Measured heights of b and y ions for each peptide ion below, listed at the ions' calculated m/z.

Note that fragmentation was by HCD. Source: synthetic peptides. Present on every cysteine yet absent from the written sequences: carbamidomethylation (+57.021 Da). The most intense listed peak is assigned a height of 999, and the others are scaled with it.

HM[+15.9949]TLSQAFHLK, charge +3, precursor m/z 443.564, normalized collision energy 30
147.113	399	y1
199.132	41	y3^2
250.120	115	b4^2
260.197	239	y2
272.666	101	y4^2
285.102	396	b2
293.636	296	b5^2
308.184	167	y5^2
386.149	987	b3
397.256	359	y3
415.730	50	y7^2
499.233	549	b4
522.795	77	y9^2
535.248	38	b9^2
544.324	538	y4
586.265	272	b5
615.361	999	y5
714.324	113	b6
743.420	179	y6
785.361	50	b7
830.452	208	y7
932.429	40	b8

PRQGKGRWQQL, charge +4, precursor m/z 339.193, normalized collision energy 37
127.584	47	b2^2
132.102	409	y1
191.614	86	b3^2
220.124	42	b4^2
254.161	999	b2
260.824	119	b7^3
284.172	126	b5^2
312.682	74	b6^2
322.851	167	b8^3
365.537	313	b9^3
382.220	470	b3
390.733	633	b7^2
394.214	97	y6^2
439.241	448	b4
483.773	398	b8^2
547.802	321	b9^2
567.336	155	b5
624.358	96	b6
730.399	81	y5

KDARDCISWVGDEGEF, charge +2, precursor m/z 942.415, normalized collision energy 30
166.086	397	y1
244.129	257	b2
295.129	107	y2
352.150	91	y3
471.267	88	b4
481.193	172	y4
566.764	523	b9^2
586.294	285	b5
596.220	77	y5
616.298	530	b10^2
644.809	111	b11^2
653.241	275	y6
702.322	937	b12^2
752.310	301	y7
766.844	569	b13^2
795.354	309	b14^2
859.409	626	b7
859.876	867	b15^2
946.441	433	b8
1025.421	72	y9
1132.520	767	b9
1231.589	999	b10

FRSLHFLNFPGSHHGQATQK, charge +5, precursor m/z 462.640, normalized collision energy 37
147.113	328	y1
275.171	81	y2
304.177	38	b2
321.180	946	b5^2
376.219	106	y3
383.192	47	y11^3
385.201	62	y7^2
394.714	901	b6^2
447.256	89	y4
451.256	399	b7^2
453.731	70	y8^2
504.293	232	b4
508.277	594	b8^2
525.757	163	y10^2
574.284	278	y11^2
581.811	84	b9^2
632.336	237	y6
641.352	999	b5
769.395	183	y7
788.420	150	b6
901.504	64	b7
1015.547	61	b8

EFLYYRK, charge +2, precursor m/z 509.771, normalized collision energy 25
147.113	64	y1
277.118	626	b2
303.214	115	y2
315.174	142	y4^2
371.716	469	y5^2
390.202	128	b3
436.719	4	b6^2
445.250	407	y6^2
466.277	599	y3
553.266	14	b4
629.341	999	y4
742.425	748	y5
872.430	62	b6
889.493	31	y6

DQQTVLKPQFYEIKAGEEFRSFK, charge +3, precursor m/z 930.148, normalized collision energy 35
147.113	88	y1
244.093	991	b2
294.181	20	y2
372.151	367	b3
381.213	66	y3
473.199	414	b4
500.248	16	y8^2
535.767	70	y9^2
537.314	43	y4
572.267	124	b5
599.814	226	y10^2
656.356	88	y11^2
684.383	304	y5
720.878	30	y12^2
802.409	26	y13^2
813.425	200	y6
875.944	64	y14^2
895.478	29	b15^2
939.973	31	y15^2
988.499	543	y16^2
988.510	543	b17^2
999.489	642	y8
1038.558	29	b9
1052.547	203	y17^2
1070.526	999	y9
1109.089	71	y18^2
1158.623	54	y19^2
1185.626	28	b10
1198.621	392	y10
1209.147	39	y20^2
1311.706	111	y11
1440.748	30	y12